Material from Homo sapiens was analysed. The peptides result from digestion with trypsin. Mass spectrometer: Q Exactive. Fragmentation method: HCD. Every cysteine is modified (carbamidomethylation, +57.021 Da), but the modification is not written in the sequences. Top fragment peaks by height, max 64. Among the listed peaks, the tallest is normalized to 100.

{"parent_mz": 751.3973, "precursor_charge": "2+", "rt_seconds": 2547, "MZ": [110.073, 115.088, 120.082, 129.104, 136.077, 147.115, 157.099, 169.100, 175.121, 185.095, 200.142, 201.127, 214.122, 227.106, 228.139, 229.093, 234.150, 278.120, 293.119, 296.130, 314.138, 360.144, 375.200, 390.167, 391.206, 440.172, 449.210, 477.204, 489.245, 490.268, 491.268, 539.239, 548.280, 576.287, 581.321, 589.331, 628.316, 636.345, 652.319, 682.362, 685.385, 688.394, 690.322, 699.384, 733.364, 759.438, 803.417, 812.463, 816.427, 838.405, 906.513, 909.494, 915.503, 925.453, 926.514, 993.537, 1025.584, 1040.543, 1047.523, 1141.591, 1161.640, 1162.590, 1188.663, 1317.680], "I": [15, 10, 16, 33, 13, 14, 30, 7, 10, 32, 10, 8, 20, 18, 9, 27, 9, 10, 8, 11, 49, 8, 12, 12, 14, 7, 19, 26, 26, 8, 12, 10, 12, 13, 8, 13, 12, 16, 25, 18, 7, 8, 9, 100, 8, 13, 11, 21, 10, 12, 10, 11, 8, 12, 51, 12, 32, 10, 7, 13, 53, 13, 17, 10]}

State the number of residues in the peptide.
14 residues long.

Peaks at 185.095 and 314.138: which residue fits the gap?
Spacing 129.043 -> glutamate (E), residue mass 129.043.

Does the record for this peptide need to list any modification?
No.

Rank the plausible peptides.
SPEYVNLPINGNGK
Probability correct: 0.99

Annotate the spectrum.
147.115 [y1] | 375.200 [y4] | 489.245 [y5] | 699.384 [y7] | 812.463 [y8] | 926.514 [y9] | 1025.584 [y10] | 1188.663 [y11] | 1317.680 [y12] | 185.095 [b2] | 314.138 [b3] | 477.204 [b4] | 690.322 [b6] | 803.417 [b7] | 129.104 [y1-H2O] | 682.362 [y7-NH3] | 909.494 [y9-NH3] | 296.130 [b3-H2O] | 157.099 [a2] | 449.210 [a4] | 214.122 [internal VN] | 227.106 [internal PE] | 390.167 [internal PEY] | 490.268 [internal YVNL] | 136.077 [imm. Y]